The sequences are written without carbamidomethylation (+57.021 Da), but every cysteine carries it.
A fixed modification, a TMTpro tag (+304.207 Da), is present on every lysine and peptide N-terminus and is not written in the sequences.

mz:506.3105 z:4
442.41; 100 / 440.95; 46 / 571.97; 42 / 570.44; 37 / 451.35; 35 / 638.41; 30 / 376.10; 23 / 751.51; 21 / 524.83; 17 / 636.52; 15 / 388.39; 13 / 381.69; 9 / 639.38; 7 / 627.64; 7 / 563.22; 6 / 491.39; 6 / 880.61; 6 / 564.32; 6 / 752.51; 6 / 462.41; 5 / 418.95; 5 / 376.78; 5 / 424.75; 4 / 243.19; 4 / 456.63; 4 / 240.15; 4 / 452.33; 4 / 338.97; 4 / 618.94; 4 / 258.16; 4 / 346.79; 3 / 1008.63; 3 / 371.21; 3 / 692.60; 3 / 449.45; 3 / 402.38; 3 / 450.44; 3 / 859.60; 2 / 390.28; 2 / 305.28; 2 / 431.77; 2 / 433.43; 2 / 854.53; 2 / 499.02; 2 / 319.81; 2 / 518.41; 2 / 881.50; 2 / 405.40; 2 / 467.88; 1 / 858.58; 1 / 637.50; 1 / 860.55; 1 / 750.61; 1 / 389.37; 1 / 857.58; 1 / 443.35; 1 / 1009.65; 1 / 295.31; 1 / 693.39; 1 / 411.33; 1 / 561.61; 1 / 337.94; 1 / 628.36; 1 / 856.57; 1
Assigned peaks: 376.10 b(4)^2 or y(4)-17^3; 381.69 y(4)^3; 440.95 b(5)^2; 442.41 y(2)^2; 451.35 y(1); 452.33 y(1) isotope; 491.39 b(2); 570.44 b(7)^2; 571.97 y(4)^2; 636.52 y(5)^2; 638.41 b(3); 639.38 b(3) isotope; 751.51 b(4); 752.51 b(4) isotope; 880.61 b(5); 881.50 b(5) isotope; 1008.63 b(6); 1009.65 b(6) isotope
Ranked matches:
1) SVFLEQMKK 0.99
Formula: C74[13C]21H159N15[15N]6O23S
Calculated mass: 2021.2165 Da
Share of listed intensity explained: 73%
Cleavages seen: 7 of 8
Taxon: Homo sapiens
Residues the ladder does not order: S1-V2

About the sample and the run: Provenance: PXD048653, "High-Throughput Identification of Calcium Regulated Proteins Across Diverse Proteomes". Sampled organism(s): Homo sapiens. Proteome integral solubility alteration (PISA) thermal stability assays were used to find proteins whose thermostability changes with calcium, across human cell lysate, yeast lysate and mouse mitochondria. In these runs, HEK293T lysates treated with EGTA, calcium, magnesium or calcium plus magnesium were heated over a 42-62 °C gradient, and the soluble fractions were TMTpro-multiplexed and fractionated. Conditions of this sample: strain: HEK293T; material: cell lysate, soluble fraction after heating; treatment: thermal gradient 42-62 °C (PISA); fraction: 3. Proteins were proteolysed with trypsin. Tandem mass spectra were obtained on Orbitrap Eclipse by means of CID fragmentation. Fragments were measured at unit resolution, so match them within 0.5 m/z.